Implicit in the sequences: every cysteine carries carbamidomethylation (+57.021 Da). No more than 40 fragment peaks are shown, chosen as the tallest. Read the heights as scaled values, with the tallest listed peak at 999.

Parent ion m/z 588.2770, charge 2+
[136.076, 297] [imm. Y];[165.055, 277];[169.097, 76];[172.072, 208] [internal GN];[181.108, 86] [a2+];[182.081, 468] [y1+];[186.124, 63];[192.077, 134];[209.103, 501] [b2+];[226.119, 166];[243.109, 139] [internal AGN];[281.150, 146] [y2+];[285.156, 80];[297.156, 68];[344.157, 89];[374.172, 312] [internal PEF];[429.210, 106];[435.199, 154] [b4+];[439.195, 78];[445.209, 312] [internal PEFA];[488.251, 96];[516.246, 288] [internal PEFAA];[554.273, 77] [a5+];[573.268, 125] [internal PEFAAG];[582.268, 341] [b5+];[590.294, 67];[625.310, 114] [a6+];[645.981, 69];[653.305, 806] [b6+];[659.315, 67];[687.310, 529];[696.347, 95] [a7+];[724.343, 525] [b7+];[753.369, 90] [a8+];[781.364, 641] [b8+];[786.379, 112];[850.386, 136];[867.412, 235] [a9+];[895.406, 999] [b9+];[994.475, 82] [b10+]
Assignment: AHPEFAAGNVY
Confidence: 99%
Also possible: none close
Intensity explained: 76%
Cleavages seen: 8 of 10
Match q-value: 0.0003
Protein: Methylcrotonoyl-CoA carboxylase subunit alpha, mitochondrial (mccc-1, O45430)
Taxon: Caenorhabditis elegans
Neutral mass: 1174.539 Da

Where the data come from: The sample material stems from Caenorhabditis elegans. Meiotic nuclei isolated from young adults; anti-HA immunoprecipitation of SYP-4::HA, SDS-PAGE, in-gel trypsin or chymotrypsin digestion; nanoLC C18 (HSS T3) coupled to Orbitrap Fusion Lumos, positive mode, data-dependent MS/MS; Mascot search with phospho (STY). Sample details: strain: syp-4::ha(ie29); gfp::cosa-1(meIs8); genotype: HA-tagged SYP-4, GFP-tagged COSA-1; material: meiotic nuclei from germline; time: young adult (48 hours after L1); medium: peptone-enriched nematode growth medium with E. coli OP50; treatment: bait: anti-HA antibody (SYP-4::HA); extract: anti-HA immunoprecipitation, in-gel digestion. Proteolysis was carried out with chymotrypsin.